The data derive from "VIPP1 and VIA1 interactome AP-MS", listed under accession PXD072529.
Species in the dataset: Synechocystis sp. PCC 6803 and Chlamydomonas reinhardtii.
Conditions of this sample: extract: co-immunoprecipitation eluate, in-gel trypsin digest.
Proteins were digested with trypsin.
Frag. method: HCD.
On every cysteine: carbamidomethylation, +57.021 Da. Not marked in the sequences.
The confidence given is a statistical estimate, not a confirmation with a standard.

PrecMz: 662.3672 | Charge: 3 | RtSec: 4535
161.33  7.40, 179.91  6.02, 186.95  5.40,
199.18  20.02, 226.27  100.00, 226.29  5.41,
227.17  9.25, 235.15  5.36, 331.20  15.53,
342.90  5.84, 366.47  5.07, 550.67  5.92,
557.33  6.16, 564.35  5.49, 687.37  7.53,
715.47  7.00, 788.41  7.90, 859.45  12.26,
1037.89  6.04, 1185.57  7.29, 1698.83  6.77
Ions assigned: y3 (331.20) | y6 (687.37) | y7 (788.41) | y8 (859.45) | b2 (227.17) | b5 (557.33) | y11-NH3 (1185.57) | a2 (199.18)
Leading candidate: IITTQLLNQTATVQEPSK
Certainty: 90%
Molecular formula: C86H149N23O30 | Error: -2.2 ppm | Cleavages seen: 6 of 17 | From protein: Light-independent protochlorophyllide reductase subunit B (chlB, P36437) | Protein's organism: Chlamydomonas reinhardtii | Precursor neutral mass: 1984.080 Da | Order not fixed by the main ion series: T3-Q5, L6-T10, V13-E15, P16-K18